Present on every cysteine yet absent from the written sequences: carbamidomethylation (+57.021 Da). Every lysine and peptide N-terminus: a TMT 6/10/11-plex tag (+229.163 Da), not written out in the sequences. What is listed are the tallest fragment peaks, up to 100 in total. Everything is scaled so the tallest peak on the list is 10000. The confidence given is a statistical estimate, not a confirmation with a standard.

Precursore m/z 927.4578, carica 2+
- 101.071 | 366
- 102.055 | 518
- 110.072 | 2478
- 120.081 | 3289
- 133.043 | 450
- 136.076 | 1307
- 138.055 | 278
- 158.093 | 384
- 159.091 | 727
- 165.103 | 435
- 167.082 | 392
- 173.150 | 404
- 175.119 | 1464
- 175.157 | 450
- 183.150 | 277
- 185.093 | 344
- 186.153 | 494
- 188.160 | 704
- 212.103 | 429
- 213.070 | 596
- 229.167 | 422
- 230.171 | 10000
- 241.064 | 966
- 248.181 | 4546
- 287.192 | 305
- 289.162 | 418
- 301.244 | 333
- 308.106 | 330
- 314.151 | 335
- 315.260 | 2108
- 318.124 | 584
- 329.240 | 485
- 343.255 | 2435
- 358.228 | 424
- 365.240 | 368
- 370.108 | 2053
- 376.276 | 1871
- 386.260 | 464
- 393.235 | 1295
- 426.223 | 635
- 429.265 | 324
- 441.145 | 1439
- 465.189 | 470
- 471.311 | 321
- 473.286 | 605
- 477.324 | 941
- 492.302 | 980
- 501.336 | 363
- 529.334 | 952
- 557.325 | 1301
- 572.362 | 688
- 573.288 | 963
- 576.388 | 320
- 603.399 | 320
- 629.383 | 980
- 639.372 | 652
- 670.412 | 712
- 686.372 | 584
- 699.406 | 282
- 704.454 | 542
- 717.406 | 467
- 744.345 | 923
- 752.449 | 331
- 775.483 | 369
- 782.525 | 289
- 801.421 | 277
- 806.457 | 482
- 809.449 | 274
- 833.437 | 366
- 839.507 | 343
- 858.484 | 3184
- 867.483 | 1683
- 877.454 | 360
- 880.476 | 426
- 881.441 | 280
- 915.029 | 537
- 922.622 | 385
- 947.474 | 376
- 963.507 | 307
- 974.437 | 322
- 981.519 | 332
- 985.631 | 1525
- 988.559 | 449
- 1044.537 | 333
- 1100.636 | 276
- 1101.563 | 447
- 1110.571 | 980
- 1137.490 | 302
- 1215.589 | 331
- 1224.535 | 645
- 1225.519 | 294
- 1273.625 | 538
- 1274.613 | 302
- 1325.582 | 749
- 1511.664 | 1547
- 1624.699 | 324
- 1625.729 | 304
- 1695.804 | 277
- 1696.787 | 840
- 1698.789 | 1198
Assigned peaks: 175.119 (y1), 744.345 (y5), 974.437 (y7), 1137.490 (y8), 1224.535 (y9), 1325.582 (y10), 1511.664 (y11), 343.255 (b1), 529.334 (b2), 717.406 (b4), 880.476 (b5), 981.519 (b6), 1110.571 (b7), 1273.625 (b8), 158.093 (y1-NH3), 318.124 (y2-NH3), 465.189 (y3-NH3), 699.406 (b4-H2O), 963.507 (b6-H2O), 315.260 (a1), 501.336 (a2), 102.055 (immonium E), 120.081 (immonium F), 133.043 (immonium C(cam)), 136.076 (immonium Y), 159.091 (immonium W), 230.171 (whole tag)
First choice: IWTSYTEYVFCR 99%
Theoretical neutral mass: 1852.9021 Da
Mass error: -0.6 ppm
Share of listed intensity explained: 39%
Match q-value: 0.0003
Protein match: BTB/POZ domain-containing protein KCTD12 (KCTD12, Q96CX2)
Residues whose order the peaks leave open: V9-C11

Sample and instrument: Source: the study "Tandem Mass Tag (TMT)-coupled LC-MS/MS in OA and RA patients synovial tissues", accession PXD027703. The sample under study is from Homo sapiens. Experimental condition: run type: fraction series; material: synovial tissue; mixed groups: rheumatoid arthritis pools and osteoarthritis pools; extract: high pH reversed-phase peptide fraction. Enzyme used for proteolysis: trypsin. Peptides were fragmented with HCD and the spectra were recorded on Q Exactive.